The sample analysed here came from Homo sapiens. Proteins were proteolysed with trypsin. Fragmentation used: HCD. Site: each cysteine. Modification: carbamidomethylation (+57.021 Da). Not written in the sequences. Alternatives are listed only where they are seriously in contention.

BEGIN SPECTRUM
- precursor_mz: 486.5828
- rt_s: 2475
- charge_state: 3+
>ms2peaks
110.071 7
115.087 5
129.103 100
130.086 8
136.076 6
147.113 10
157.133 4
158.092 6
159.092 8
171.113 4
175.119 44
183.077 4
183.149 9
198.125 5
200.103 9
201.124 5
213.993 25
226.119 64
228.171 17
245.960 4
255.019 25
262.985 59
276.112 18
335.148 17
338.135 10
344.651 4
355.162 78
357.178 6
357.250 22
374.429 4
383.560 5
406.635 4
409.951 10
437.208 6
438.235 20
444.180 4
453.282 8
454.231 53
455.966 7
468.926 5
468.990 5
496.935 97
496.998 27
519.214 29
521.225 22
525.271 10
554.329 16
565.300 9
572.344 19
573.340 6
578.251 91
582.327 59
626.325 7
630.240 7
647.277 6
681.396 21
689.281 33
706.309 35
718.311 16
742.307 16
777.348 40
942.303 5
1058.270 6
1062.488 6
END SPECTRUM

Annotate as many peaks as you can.
| m/z | ion |
|---|---|
| 175.119 | y1 |
| 335.148 | y2 |
| 521.225 | y3 |
| 578.251 | y4 |
| 706.309 | y5 |
| 777.348 | y6 |
| 228.171 | b2 |
| 453.282 | b4 |
| 582.327 | b5 |
| 681.396 | b6 |
| 158.092 | y1-NH3 |
| 689.281 | y5-NH3 |
| 565.300 | b5-NH3 |
| 554.329 | a5 |
| 355.162 | int. PQE |
| 357.178 | int. QEV |
| 454.231 | int. VPQE |
| 525.271 | int. PQEVA |
| 159.092 | imm. W |

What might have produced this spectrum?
{"KVPQEVAQGWCR": 0.99}

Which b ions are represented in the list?
b2, b4, b5 and b6.